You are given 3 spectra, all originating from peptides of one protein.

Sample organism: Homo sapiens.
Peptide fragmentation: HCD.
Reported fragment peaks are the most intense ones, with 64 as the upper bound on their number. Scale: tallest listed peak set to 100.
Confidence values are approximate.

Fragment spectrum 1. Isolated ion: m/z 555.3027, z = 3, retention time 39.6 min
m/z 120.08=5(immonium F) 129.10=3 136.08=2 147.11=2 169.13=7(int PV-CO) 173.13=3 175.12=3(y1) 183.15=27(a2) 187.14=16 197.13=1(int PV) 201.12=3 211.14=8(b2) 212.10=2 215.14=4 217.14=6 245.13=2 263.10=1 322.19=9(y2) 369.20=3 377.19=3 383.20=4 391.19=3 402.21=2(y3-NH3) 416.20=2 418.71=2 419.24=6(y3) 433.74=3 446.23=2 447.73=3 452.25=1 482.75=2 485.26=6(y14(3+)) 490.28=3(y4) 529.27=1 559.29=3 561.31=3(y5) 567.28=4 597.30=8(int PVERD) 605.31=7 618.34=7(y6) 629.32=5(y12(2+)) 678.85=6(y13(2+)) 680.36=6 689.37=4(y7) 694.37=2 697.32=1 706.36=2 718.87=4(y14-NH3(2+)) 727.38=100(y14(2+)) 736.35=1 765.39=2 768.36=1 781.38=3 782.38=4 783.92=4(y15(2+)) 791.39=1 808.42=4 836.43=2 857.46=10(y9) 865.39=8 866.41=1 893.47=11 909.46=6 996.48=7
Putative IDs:
1. PLPVERDPAAGAAPFR 99%

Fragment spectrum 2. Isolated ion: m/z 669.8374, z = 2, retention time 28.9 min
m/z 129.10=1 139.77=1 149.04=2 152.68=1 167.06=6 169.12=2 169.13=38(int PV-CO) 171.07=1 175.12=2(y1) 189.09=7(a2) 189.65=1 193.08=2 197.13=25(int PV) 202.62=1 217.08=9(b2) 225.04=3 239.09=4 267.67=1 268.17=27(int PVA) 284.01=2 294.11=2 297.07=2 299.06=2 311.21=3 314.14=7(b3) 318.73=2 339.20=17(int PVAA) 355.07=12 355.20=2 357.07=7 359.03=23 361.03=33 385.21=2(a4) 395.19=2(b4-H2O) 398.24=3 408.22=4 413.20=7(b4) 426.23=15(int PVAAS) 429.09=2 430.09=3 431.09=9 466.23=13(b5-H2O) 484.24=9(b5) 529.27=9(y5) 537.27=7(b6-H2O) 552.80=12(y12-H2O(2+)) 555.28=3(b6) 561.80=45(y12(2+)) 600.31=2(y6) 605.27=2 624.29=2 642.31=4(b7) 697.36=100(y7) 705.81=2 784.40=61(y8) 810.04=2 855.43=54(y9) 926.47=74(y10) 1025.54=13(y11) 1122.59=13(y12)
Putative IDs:
1. SEPVAASPAPAGER 99%

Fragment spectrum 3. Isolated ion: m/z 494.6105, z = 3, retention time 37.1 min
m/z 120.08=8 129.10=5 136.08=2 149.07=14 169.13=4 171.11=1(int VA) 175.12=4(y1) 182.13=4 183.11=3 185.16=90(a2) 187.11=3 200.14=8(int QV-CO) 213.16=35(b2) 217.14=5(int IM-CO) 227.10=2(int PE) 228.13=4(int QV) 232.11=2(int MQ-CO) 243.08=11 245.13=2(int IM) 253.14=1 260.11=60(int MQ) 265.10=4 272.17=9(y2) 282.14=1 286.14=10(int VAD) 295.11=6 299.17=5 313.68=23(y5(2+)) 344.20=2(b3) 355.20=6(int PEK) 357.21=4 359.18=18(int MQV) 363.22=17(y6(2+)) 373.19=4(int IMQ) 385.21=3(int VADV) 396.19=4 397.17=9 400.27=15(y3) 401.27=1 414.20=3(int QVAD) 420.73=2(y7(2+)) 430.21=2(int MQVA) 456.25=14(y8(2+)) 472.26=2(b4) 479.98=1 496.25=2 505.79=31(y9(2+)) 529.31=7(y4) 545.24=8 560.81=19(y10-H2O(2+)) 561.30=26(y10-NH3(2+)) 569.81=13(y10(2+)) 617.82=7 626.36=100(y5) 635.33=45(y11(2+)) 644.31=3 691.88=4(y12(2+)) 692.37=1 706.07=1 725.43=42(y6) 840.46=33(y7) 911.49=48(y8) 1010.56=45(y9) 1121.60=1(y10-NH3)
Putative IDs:
1. VIMQVADVPEKPR 99%

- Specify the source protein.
  Zinc finger protein 511 (ZNF511, Q8NB15).

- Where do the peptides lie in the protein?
  PLPVERDPAAGAAPFR (20-35), VIMQVADVPEKPR (64-76), SEPVAASPAPAGER (208-221).

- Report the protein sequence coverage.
  They cover 43 of 252 residues (17%).